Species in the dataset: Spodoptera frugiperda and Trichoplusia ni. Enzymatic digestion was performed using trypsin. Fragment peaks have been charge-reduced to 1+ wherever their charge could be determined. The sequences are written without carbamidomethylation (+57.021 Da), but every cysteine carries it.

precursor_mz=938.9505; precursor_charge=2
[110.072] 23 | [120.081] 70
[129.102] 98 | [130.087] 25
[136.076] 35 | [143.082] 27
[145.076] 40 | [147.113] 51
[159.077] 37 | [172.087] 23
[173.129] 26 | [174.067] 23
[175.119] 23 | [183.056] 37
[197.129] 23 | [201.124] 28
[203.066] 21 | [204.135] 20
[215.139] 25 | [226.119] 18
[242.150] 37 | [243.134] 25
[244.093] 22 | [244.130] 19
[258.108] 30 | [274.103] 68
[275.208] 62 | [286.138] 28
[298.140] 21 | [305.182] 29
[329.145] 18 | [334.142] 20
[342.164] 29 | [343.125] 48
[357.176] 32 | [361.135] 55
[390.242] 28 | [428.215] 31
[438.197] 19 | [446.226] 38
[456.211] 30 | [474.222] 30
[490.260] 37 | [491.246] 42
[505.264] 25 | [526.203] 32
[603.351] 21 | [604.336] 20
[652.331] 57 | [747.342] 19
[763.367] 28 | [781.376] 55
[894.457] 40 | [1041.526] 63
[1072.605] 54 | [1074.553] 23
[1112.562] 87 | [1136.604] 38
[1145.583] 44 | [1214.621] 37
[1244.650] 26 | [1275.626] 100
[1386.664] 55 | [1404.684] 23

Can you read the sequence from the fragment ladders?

The precursor at m/z 938.9505, charge 2+, has a neutral mass of 1875.886 Da.

y ions, from the C-terminus, starting at water plus a proton (19.018):
y1 147.113: +128.095 = K
y2 275.208: +128.095 = K
y4 505.264: +230.056 = maybe D + D
y5 652.331: +147.067 = F
y6 781.376: +129.045 = E
y7 894.457: +113.081 = L/I
y8 1041.526: +147.069 = F
y9 1112.562: +71.036 = A
y10 1275.626: +163.064 = Y
Taking the last y ion from MH+ leaves 601.27 = a stretch of undetermined residues

The b series goes from the N-terminus, and its starting value is a proton (1.007):
b2 159.077: +158.070 = a gap that could be A + S, or G + T
b3 274.103: +115.026 = D
b4 361.135: +87.032 = S
b5 474.222: +113.087 = L/I

From b 474.222, y 1275.626 and the neutral mass: 128.05 = Q

Combined: [158.070 Da]DSLQYAFLEF[230.056 Da]KK. These steps give only the mass of each gap. Mass does not tell L from I, so L stands for either.

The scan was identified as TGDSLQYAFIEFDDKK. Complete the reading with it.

158.070: TG, 158.069 by calculation
230.056: DD, 230.054 by calculation
Whole peptide: calculated 1875.889 Da, measured 1875.886.

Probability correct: 0.99
Peak identities: Imm-F = 120.081, y1-H2O = 129.102, y1-NH3 = 130.087, Imm-Y = 136.076, y1 = 147.113, b2 = 159.077, internal SL-CO = 173.129, internal SL = 201.124, internal DS = 203.066, internal IE-CO = 215.139, internal LQ = 242.150, internal IE = 243.134, internal DK = 244.130, b3 = 274.103, y2 = 275.208, b4-H2O = 343.125, b4 = 361.135, a5 = 446.226, b5-H2O = 456.211, b5 = 474.222, y4 = 505.264, y5 = 652.331, y6-H2O = 763.367, y6 = 781.376, y7 = 894.457, y8 = 1041.526, y9 = 1112.562, y10 = 1275.626, y11-NH3 = 1386.664